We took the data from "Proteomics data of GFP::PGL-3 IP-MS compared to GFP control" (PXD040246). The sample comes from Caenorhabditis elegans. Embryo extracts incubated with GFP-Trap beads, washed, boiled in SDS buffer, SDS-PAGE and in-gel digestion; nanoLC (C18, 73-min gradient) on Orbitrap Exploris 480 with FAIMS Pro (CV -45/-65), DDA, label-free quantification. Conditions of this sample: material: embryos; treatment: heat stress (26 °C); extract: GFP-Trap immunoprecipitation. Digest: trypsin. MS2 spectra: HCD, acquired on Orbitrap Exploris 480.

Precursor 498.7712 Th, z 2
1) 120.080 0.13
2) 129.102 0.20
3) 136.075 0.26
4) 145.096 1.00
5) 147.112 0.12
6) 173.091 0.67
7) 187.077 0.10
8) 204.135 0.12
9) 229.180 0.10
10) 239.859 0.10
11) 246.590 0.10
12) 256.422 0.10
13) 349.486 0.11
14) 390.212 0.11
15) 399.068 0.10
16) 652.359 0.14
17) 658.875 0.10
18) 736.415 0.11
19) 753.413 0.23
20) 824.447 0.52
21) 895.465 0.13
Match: TAATSFTLGK
Estimated probability: 0.99
Other contenders: nothing close
Mods: none; Molecular formula: C44H73N11O15; Calculated monoisotopic mass: 995.5288 Da; Share of listed intensity explained: 69%; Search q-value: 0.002; Source protein: Fibronectin type-III domain-containing protein (CELE_ZC374.2, Q23266); Neutral mass: 995.528 Da; Order taken from the database: T1-A2, S5-L8
Ion assignments:
1) 120.080 0.13 "immonium F"
2) 129.102 0.20 "y1-H2O"
3) 136.075 0.26 "unassigned"
4) 145.096 1.00 "a2"
5) 147.112 0.12 "y1"
6) 173.091 0.67 "b2"
7) 187.077 0.10 "unassigned"
8) 204.135 0.12 "y2"
9) 229.180 0.10 "unassigned"
10) 239.859 0.10 "unassigned"
11) 246.590 0.10 "unassigned"
12) 256.422 0.10 "unassigned"
13) 349.486 0.11 "unassigned"
14) 390.212 0.11 "unassigned"
15) 399.068 0.10 "unassigned"
16) 652.359 0.14 "y6"
17) 658.875 0.10 "unassigned"
18) 736.415 0.11 "unassigned"
19) 753.413 0.23 "y7"
20) 824.447 0.52 "y8"
21) 895.465 0.13 "unassigned"